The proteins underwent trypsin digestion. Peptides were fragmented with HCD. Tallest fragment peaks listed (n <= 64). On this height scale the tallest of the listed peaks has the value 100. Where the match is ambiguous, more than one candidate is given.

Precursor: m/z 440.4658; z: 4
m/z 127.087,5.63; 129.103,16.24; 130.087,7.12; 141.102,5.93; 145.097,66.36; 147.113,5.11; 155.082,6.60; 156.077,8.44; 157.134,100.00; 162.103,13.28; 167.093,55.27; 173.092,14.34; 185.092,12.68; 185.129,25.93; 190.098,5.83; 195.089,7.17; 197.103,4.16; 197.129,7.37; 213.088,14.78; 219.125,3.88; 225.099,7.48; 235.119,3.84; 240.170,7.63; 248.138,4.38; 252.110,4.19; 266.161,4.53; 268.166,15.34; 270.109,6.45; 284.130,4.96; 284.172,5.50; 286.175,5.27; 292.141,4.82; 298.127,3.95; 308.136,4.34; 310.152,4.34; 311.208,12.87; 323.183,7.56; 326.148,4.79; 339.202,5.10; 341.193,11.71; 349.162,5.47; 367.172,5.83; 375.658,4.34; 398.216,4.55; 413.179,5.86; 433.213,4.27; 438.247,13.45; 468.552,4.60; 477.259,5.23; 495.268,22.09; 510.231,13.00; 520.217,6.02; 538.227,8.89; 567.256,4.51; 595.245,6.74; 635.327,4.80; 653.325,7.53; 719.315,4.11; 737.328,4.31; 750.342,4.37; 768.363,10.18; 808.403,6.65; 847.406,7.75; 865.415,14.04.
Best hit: ALTAPDTSHPN[Deamidated]GTPNHK
Posterior probability: 0.99
Mods: deamidation on N11; Chemical formula: C74H115N23O27; Monoisotopic mass: 1757.8333 Da; Precursor mass error: +0.5 ppm; Matched intensity: 43%; Bonds covered: 8 of 16
Matched peaks: {"147.11": "y1", "284.17": "y2", "398.22": "y3", "495.27": "y4", "248.14": "y4 2+", "768.36": "y7", "865.42": "y8", "433.21": "y8 2+", "185.13": "b2", "286.18": "b3", "129.10": "y1-H2O", "130.09": "y1-NH3", "266.16": "y2-H2O", "477.26": "y4-H2O", "635.33": "y6-H2O", "847.41": "y8-H2O", "268.17": "b3-H2O", "339.20": "b4-H2O", "157.13": "a2", "270.11": "internal PN[Deamidated]G", "308.14": "internal TSH-H2O", "326.15": "internal TSH", "349.16": "internal PNH", "538.23": "internal PDTSH"}